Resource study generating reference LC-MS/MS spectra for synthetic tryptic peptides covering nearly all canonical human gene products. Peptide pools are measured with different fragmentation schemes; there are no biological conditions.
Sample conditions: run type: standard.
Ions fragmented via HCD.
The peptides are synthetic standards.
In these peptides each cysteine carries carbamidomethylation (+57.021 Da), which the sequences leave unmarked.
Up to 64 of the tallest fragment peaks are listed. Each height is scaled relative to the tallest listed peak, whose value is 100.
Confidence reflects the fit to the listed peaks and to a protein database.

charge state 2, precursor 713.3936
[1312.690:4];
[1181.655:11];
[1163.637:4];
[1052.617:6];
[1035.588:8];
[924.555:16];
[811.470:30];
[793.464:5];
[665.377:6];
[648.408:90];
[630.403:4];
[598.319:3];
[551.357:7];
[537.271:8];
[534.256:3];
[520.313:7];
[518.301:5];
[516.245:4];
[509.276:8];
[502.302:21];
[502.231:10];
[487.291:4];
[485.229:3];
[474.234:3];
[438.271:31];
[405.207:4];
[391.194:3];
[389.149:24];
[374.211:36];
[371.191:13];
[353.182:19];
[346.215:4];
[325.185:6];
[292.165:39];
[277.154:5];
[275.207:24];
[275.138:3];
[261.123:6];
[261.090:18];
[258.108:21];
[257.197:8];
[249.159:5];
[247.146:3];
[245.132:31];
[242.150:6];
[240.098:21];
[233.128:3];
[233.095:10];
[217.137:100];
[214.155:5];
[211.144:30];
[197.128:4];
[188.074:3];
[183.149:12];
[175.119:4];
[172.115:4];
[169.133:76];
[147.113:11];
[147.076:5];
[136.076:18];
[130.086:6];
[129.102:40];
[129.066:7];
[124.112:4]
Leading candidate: IMEQLYPLYKK [0.99]
Modifications: none
Molecular formula: C68H108N14O17S
Precursor error: -0.8 ppm
Cleavages seen: 10 of 10
Precursor neutral mass: 1424.773 Da
Peak annotations:
- 129.102: y1-H2O
- 130.086: y1-NH3
- 136.076: Imm-Y
- 147.113: y1
- 183.149: int. PL-CO
- 211.144: int. PL
- 214.155: int. QL-CO
- 217.137: a2
- 233.095: int. ME-CO
- 233.128: int. YP-CO
- 240.098: int. EQ-H2O
- 242.150: int. QL
- 245.132: b2
- 249.159: int. LY-CO
- 257.197: y2-H2O
- 258.108: int. EQ
- 261.090: int. ME
- 261.123: int. YP
- 275.207: y2
- 277.154: int. LY
- 292.165: int. YK
- 353.182: int. EQL-H2O
- 371.191: int. EQL
- 389.149: int. MEQ
- 438.271: y3
- 474.234: a4
- 487.291: int. LYPL
- 502.231: b4
- 502.302: int. PLYK
- 518.301: y8-NH3(2+)
- 534.256: int. EQLY
- 537.271: int. YPLY
- 551.357: y4
- 648.408: y5
- 811.470: y6
- 924.555: y7
- 1035.588: y8-NH3
- 1052.617: y8
- 1163.637: y9-H2O
- 1181.655: y9
- 1312.690: y10